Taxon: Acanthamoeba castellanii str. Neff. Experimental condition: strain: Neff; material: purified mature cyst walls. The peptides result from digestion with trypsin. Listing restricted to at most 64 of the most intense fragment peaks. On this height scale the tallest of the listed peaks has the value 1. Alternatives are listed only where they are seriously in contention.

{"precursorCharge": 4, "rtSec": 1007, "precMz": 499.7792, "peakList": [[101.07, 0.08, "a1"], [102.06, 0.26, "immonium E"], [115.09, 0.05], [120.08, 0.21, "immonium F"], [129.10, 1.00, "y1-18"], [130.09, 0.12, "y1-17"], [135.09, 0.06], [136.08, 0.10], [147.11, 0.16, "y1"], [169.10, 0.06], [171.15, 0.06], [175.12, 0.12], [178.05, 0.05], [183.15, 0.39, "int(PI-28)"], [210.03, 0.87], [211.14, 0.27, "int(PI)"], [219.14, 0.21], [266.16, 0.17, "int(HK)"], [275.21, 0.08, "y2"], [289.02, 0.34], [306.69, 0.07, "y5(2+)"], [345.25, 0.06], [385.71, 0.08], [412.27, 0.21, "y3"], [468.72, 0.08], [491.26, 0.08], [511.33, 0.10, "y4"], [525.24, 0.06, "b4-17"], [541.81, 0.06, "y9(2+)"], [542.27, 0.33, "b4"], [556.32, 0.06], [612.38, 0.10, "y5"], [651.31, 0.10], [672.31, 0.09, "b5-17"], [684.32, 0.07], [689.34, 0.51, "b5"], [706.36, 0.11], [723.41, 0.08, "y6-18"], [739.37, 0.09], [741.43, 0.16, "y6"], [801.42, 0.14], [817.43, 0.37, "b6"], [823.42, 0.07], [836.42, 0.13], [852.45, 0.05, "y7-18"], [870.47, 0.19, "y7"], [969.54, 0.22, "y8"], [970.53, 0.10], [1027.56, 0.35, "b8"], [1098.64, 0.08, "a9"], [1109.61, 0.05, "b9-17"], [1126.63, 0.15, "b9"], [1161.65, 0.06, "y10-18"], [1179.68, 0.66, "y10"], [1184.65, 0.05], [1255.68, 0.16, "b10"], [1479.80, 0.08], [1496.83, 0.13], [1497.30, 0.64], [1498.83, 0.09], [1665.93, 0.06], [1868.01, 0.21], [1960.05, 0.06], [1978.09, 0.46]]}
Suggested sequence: QRQEFKPIVEETVHKK (very high, 99%)
Molecular formula: C89H146N26O26
Calculated monoisotopic mass: 1995.0902 Da
Precursor error: -1.2 ppm
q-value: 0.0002
Organism: Acanthamoeba castellanii
Order not fixed by the main ion series: Q1-E4